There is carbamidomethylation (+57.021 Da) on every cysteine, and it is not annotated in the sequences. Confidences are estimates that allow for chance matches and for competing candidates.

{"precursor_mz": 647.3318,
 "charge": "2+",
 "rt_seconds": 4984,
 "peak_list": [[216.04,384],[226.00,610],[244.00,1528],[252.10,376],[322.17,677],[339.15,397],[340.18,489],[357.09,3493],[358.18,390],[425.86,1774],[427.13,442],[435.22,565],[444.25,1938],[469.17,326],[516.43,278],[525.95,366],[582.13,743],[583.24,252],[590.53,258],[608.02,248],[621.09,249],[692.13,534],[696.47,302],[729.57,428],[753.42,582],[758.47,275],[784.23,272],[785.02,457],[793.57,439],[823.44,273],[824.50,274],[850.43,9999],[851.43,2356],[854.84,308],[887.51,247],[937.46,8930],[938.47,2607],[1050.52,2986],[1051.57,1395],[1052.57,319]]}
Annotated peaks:
216.04 a2
226.00 b2-H2O
244.00 b2
322.17 y2
339.15 b3-H2O
340.18 b3-NH3
357.09 b3
358.18 b3 isotope
425.86 y7++
427.13 b4-NH3
435.22 y3
444.25 b4
469.17 y8++
525.95 y9++
696.47 y5
753.42 y6
850.43 y7
851.43 y7 isotope
937.46 y8
938.47 y8 isotope
1050.52 y9
1051.57 y9 isotope
Call: NEISPGNFIFR
ID confidence: very high, 99%
Elemental formula: C59H88N16O17; Monoisotopic mass: 1292.6513 Da; Intensity explained: 87%; Cleavages seen: 7 of 10; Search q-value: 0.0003; Protein: glycine--tRNA ligase (glyS, Q601Z0); Location: 201-211; Residues the ladder does not order: N1-E2, N7-F8, F10-R11

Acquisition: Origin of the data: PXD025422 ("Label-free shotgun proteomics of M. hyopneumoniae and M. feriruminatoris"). The study covers Mesomycoplasma hyopneumoniae 232 and Mycoplasma feriruminatoris. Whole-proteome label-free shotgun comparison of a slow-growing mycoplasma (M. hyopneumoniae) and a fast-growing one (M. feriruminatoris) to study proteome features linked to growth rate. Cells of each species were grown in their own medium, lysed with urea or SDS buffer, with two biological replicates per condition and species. Sample details: strain: 232; material: cells; medium: Hayflick medium without glucose with 0.5% sodium pyruvate; time: 48 h growth. The proteins had been digested by trypsin. Instrument used: LTQ Orbitrap Velos. Fragmentation used: CID. Fragment m/z values are accurate only to about 0.5.